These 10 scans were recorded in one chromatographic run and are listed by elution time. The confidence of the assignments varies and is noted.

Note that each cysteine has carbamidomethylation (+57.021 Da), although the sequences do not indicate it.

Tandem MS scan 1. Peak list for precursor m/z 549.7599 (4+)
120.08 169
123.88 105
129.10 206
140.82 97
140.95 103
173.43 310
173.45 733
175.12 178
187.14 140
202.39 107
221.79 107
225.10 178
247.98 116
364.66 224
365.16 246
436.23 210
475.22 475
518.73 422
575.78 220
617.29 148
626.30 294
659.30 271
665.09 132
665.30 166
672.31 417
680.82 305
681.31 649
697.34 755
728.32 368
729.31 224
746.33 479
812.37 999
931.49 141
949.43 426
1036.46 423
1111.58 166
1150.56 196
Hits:
- KAEESNSAQTLSHDGGFFNR as its M+1 isotope | 0.90
Protein's organism: Mus musculus
Neutral mass: 2195.010 Da (M+1 peak)
Peak labels: imm F 120.08, y(1) 175.12, internal SH 225.10, b(7)-H2O²⁺ 364.66, b(7)-H2O²⁺ isotope 365.16, y(3) 436.23, y(8)²⁺ 475.22, y(9)²⁺ 518.73, y(11)-NH3²⁺ 617.29, b(6) 659.30, y(12)-H2O²⁺ 680.82, y(12)-NH3²⁺ 681.31, y(6) 697.34, b(7)-H2O 728.32, b(7) 746.33, y(7) 812.37, y(8) 949.43, y(9) 1036.46

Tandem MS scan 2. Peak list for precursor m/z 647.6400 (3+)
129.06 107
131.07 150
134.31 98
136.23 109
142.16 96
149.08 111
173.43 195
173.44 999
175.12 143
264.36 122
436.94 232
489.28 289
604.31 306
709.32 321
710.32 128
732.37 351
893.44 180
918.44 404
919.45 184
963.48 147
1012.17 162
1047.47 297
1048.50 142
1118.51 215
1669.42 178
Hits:
- KDYSSQIAEGEQDSNLR as its M+1 isotope | 0.99
Protein's organism: Mus musculus
Neutral mass: 1939.898 Da (M+1 peak)
Peak labels: y(1) 175.12, y(4) 489.28, y(5) 604.31, b(6) 709.32, y(6) 732.37, b(8) 893.44, y(8) 918.44, y(9) 1047.47, y(10) 1118.51

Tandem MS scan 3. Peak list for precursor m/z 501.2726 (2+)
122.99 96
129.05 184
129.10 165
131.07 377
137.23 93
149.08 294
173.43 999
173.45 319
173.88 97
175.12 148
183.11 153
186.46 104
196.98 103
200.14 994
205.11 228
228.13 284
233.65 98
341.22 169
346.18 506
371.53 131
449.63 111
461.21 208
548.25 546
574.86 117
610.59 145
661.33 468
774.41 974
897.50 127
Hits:
- NILLSN[Deamidated]GNR | 0.98
Protein's organism: Mus musculus
Neutral mass: 1000.531 Da
Peak labels: y(1) 175.12, a(2) 200.14, b(2) 228.13, b(3) 341.22, y(3) 346.18, y(4) 461.21, y(5) 548.25, y(6) 661.33, y(7) 774.41

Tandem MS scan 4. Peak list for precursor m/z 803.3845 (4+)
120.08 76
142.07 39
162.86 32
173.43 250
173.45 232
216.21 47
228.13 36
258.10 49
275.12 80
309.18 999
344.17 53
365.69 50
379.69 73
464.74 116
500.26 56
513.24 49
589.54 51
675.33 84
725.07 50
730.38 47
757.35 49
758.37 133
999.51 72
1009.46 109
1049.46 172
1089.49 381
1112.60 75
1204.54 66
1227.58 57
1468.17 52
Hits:
- HHGINQALGALPDKGDLMHDPAMDEELER as its M+1 isotope | 0.90
Protein's organism: Mus musculus
Neutral mass: 3209.509 Da (M+1 peak)
Peak labels: b(2) 275.12, b(6)²⁺ 344.17, b(7)²⁺ 379.69, b(9)²⁺ 464.74, b(10)²⁺ 500.26, y(5) 675.33, b(7) 758.37, b(10) 999.51, y(18)²⁺ 1049.46, y(9) 1089.49, b(11) 1112.60, y(10) 1204.54, y(27)²⁺ 1468.17

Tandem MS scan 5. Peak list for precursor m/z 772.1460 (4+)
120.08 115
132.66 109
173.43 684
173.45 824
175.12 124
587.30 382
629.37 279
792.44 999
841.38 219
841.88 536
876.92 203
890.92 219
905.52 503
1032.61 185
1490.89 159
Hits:
- KEVFTPWHNPSEDNVATNLIYQQVVR as its M+1 isotope | 0.60
Neutral mass: 3084.555 Da (M+1 peak)
Peak labels: imm F 120.08, y(1) 175.12, y(5) 629.37, y(6) 792.44, b(14)²⁺ 841.38, b(14)²⁺ isotope 841.88, b(15)²⁺ 890.92, y(7) 905.52

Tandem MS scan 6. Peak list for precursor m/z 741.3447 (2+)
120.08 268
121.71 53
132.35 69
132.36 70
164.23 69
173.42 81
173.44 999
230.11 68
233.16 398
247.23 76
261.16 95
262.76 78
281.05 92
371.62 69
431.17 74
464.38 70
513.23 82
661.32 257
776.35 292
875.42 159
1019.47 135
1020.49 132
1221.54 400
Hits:
- FISDGSVN[Deamidated]GWGWR | 0.90
Neutral mass: 1480.675 Da
Peak labels: imm F 120.08, a(2) 233.16, b(2) 261.16, y(5) 661.32, y(6) 776.35, y(7) 875.42, y(9) 1019.47, y(11) 1221.54

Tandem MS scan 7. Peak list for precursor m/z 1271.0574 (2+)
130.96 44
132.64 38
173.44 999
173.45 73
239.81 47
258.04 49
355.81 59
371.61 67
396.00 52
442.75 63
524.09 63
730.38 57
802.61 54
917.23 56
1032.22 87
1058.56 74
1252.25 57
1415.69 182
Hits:
- DSSSTQLCDMPMESQIQELNAR as its M+1 isotope | 0.60
Neutral mass: 2540.100 Da (M+1 peak)
Peak labels: y(6) 730.38, y(9) 1058.56, y(12) 1415.69

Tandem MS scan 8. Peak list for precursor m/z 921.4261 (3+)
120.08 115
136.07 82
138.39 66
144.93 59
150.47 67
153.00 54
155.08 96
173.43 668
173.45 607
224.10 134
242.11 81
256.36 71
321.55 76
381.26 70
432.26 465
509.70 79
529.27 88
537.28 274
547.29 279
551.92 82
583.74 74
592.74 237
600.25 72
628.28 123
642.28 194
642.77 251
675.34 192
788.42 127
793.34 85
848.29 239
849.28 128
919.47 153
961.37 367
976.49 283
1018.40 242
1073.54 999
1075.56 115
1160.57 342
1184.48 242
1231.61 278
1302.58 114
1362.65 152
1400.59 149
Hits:
- SMDHFDDIGPSVVMASPGMIQN[Deamidated]GLSR | 0.99
Protein's organism: Mus musculus
Neutral mass: 2761.256 Da
Peak labels: imm F 120.08, internal GP 155.08, internal GPS-H2O 224.10, internal GPS 242.11, y(4) 432.26, b(9)²⁺ 509.70, y(5)-H2O 529.27, y(10)²⁺ 537.28, y(5) 547.29, b(11)-H2O²⁺ 592.74, b(12)-H2O²⁺ 642.28, b(12)-H2O²⁺ isotope 642.77, y(6) 675.34, y(7) 788.42, b(7) 848.29, y(8) 919.47, b(8) 961.37, y(9) 976.49, b(9) 1018.40, y(10) 1073.54, y(11) 1160.57, b(11)-H2O 1184.48, y(12) 1231.61, y(13) 1362.65

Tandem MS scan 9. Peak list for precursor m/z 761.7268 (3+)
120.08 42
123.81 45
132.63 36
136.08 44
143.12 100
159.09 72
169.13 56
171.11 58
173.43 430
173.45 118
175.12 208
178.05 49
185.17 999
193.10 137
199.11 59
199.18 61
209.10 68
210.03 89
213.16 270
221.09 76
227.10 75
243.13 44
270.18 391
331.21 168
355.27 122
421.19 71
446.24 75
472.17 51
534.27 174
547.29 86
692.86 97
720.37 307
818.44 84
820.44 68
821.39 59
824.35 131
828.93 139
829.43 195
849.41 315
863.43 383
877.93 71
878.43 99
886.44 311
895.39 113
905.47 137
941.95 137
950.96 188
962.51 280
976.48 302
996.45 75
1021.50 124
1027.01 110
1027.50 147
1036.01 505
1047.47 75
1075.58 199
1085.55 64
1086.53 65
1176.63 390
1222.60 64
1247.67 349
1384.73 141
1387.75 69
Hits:
- LVGLEN[Deamidated]NSAHATLIESVLMDR | 0.70
- LVGLENN[Deamidated]SAHATLIESVLMDR | 0.30
Protein's organism: Mus musculus
Neutral mass: 2282.159 Da
Peak labels under the best match: internal GL-CO 143.12, internal GL 171.11, y(1) 175.12, a(2) 185.17, internal AH 209.10, b(2) 213.16, internal LE 243.13, b(3) 270.18, y(3) 421.19, y(4) 534.27, y(12)²⁺ 692.86, y(6) 720.37, y(15)²⁺ 828.93, y(15)²⁺ isotope 829.43, y(7) 849.41, y(16)-NH3²⁺ 877.93, y(16)-NH3²⁺ isotope 878.43, y(16)²⁺ 886.44, y(17)-H2O²⁺ 941.95, y(17)²⁺ 950.96, y(8) 962.51, y(19)-H2O²⁺ 1027.01, y(19)-NH3²⁺ 1027.50, y(19)²⁺ 1036.01, y(9) 1075.58, y(20)²⁺ 1085.55, y(10) 1176.63, y(11) 1247.67, y(12) 1384.73

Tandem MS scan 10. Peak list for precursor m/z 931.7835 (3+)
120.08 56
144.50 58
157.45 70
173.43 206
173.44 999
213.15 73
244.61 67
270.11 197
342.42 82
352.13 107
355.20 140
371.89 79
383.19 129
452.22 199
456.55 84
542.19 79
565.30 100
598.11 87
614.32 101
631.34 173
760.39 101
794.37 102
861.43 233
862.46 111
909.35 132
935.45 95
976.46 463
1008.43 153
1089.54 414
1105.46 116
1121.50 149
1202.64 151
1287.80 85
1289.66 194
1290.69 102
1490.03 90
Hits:
- ADNQEGFM[Oxidation]VIPDGLSLLDTEEQNLK as its M+1 isotope | 0.90
Protein's organism: Mus musculus
Neutral mass: 2792.329 Da (M+1 peak)
Peak labels: imm F 120.08, internal PDG 270.11, internal IPDG 383.19, y(5)-NH3 614.32, y(5) 631.34, y(6) 760.39, y(7) 861.43, b(8) 909.35, y(8) 976.46, b(9) 1008.43, y(9) 1089.54, b(10) 1121.50, y(10) 1202.64, y(11) 1289.66

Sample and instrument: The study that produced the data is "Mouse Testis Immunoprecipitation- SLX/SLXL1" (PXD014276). The sample derives from Mus musculus. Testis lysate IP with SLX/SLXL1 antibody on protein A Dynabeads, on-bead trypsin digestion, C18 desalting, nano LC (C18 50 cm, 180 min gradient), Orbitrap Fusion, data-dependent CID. Proteins were digested with trypsin. Fragmentation by HCD.